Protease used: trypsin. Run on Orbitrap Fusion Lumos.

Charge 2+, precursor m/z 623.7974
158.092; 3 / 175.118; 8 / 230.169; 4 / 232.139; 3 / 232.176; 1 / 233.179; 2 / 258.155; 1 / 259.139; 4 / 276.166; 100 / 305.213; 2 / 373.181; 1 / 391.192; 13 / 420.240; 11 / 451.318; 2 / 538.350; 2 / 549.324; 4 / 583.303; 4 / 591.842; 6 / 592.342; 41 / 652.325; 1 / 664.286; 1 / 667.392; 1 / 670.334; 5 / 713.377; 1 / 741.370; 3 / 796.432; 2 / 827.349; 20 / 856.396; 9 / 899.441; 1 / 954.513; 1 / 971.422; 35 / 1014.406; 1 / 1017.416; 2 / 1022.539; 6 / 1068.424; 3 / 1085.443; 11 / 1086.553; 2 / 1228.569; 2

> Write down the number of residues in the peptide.
8 residues.

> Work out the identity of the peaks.
y1 +R at 175.12, y2 +T at 276.17, y3 +D at 391.19, y6 +SAD at 664.29, y7 +Y at 827.35, b1 +(+304.21)-D at 420.24, b2 +Y at 583.30, b3 +S at 670.33, b4 +A at 741.37, b5 +D at 856.40, b6 +D at 971.42, y1-17 at 158.09, y2-18 at 258.16, y2-17 at 259.14, y3-18 at 373.18, b3-18 at 652.33, a4 at 713.38, whole tag at 305.21

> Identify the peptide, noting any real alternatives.
#1 (+304.21)-DYSADDTR | 99%